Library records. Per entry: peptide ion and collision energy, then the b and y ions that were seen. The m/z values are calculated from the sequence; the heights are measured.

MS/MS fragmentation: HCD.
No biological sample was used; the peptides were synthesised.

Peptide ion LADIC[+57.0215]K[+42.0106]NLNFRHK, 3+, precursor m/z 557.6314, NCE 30
147.113 2 y1
185.128 17 b2
284.172 4 y2
300.155 13 b3
440.273 3 y3
549.812 5 y8++
587.341 4 y4
629.827 35 y9++
686.369 26 y10++
701.384 6 y5
743.883 100 y11++
779.401 67 y12++
814.468 3 y6
928.511 6 y7
1098.617 4 y8
1258.647 2 y9

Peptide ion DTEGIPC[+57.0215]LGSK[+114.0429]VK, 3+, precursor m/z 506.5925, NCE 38
147.113 14 y1
217.082 28 b2
246.181 10 y2
288.179 2 y4++
346.124 4 b3
403.146 35 b4
453.247 4 y7++
488.319 16 y3
501.774 51 y8++
516.230 16 b5
575.351 29 y4
613.283 2 b6
632.373 100 y5
745.457 57 y6
773.313 2 b7
905.487 37 y7
1002.540 29 y8

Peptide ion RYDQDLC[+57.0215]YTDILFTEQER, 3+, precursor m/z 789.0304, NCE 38
175.119 46 y1
304.162 12 y2
432.220 23 y3
435.199 21 b3
561.263 20 y4
662.310 58 y5
678.284 95 b5
791.368 49 b6
809.379 100 y6
922.463 63 y7
951.399 47 b7
1035.547 16 y8
1114.462 7 b8
1150.574 23 y9
1251.622 12 y10
1330.537 59 b10

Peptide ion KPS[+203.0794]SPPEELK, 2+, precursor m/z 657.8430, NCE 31
147.113 61 y1
226.155 56 b2
260.197 100 y2
389.239 21 y3
400.213 20 y7++
593.796 10 y9++
615.335 13 y5
712.388 98 y6
799.420 49 y7
926.447 5 b7
1055.489 25 b8
1089.531 4 y8
1168.573 6 b9
1186.584 20 y9

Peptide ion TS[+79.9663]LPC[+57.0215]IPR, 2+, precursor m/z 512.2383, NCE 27
175.119 1 y1
269.053 2 b2
272.172 10 y2
321.673 57 y5++
378.215 2 y6++
382.137 1 b3
385.256 3 y3
545.286 8 y4
642.339 100 y5
755.423 4 y6

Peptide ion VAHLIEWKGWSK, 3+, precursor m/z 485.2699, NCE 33
147.113 21 y1
171.113 19 b2
234.145 39 y2
303.174 9 y5++
308.172 60 b3
396.214 43 y6++
420.224 9 y3
421.256 32 b4
460.735 5 y7++
477.246 100 y4
517.277 16 y8++
534.340 17 b5
573.819 24 y9++
605.341 31 y5
642.348 36 y10++
663.382 20 b6
677.867 16 y11++
791.420 16 y6
849.462 3 b7
920.462 19 y7
1033.547 17 y8
1146.631 9 y9